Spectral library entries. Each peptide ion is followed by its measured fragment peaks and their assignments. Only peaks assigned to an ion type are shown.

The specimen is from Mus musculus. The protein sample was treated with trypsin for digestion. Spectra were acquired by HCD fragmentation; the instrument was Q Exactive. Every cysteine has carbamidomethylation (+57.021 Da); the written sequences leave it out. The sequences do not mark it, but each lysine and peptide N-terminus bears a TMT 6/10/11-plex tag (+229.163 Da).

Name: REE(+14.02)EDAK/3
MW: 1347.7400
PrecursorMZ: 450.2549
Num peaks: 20
102.056 27 immonium E
193.640 17 b1++
230.171 59 cleaved tag
258.161 20 b2++
329.690 9 b3++
376.276 57 y1+
386.274 4 b1+
394.211 23 b4++
447.314 100 y2+
487.243 5 b6++
498.288 61 b2-NH3+
544.330 6 y3-H2O+
562.341 32 y3+
641.347 30 b3-NH3+
673.376 7 y4-H2O+
691.382 7 y4+
770.386 7 b4-NH3+
787.415 5 b4+
885.416 12 b5-NH3+
902.443 21 b5+
Est. probability: 85%

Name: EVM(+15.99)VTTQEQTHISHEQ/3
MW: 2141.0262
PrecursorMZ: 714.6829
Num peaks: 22
101.071 17 immonium Q
102.055 13 immonium E
110.072 100 immonium H
147.076 19 y1+
230.170 51 cleaved tag
258.108 37 y2-H2O+
331.219 17 a1+
354.140 12 int SHE
359.212 37 b1+
413.177 12 y3+
430.285 23 a2+
458.281 87 b2+
482.199 6 y4-H2O+
500.210 20 y4+
541.318 66 b3-CH4SO+
605.316 61 b3+
613.293 14 y5+
640.385 46 b4-CH4SO+
704.383 20 b4+
741.430 20 b5-CH4SO+
750.353 6 y6+
805.430 13 b5+
Est. probability: 99%

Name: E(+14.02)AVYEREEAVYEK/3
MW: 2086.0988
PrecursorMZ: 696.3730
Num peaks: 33
102.056 10 immonium E
112.087 4 immonium R-NH3
136.076 21 immonium Y
230.170 100 cleaved tag
265.119 4 int YE-CO
293.113 6 int YE
345.234 13 a1+
373.229 21 b1+
376.276 48 y1+
416.271 4 a2+
444.266 24 b2+
487.309 5 y2-H2O+
496.275 6 b6++
505.319 23 y2+
515.339 4 a3+
543.335 35 b3+
552.283 6 b7-NH3++
625.317 13 b8++
626.842 12 y8++
660.835 8 b9++
668.382 31 y3+
706.398 17 b4+
710.369 5 b10++
767.451 10 y4+
835.442 14 b5+
838.489 11 y5+
856.420 4 b12++
856.923 5 b12++ M+1
857.946 7 y12++
949.526 3 y6-H2O+
974.515 6 b6-NH3+
1096.572 4 y7+
1103.557 4 b7-NH3+
Est. probability: 90%